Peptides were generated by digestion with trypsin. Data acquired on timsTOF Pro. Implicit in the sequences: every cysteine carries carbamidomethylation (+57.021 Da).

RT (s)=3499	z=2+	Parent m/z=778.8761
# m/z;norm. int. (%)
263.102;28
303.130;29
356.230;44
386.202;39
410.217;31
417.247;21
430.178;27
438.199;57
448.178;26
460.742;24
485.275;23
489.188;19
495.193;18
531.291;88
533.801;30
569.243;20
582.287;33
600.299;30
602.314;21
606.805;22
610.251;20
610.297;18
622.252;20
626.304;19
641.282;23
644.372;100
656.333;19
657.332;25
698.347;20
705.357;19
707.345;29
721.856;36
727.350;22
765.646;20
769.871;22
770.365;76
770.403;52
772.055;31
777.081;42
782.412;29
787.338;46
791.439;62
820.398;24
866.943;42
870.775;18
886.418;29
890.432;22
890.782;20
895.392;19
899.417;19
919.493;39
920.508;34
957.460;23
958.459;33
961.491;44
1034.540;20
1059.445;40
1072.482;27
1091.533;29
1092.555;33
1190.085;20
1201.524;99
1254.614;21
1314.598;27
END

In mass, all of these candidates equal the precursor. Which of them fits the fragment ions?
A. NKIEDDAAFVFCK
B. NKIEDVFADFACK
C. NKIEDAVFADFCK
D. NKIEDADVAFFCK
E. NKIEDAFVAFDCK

C, peptide NKIEDAVFADFCK. A count of matched b and y ions gives 9 for A, 8 for B, 12 for C, 10 for D and 10 for E.

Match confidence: near certain, 99%
Peak identities: 356.23 -> b3, 485.28 -> b4, 569.24 -> y4, 582.29 -> b5-18, 600.30 -> b5, 721.86 -> y12^2, 769.87 -> precursor-18^2, 770.37 -> precursor-17^2, 770.40 -> b7, 787.34 -> y6, 886.42 -> y7, 957.46 -> y8, 1072.48 -> y9, 1201.52 -> y10, 1314.60 -> y11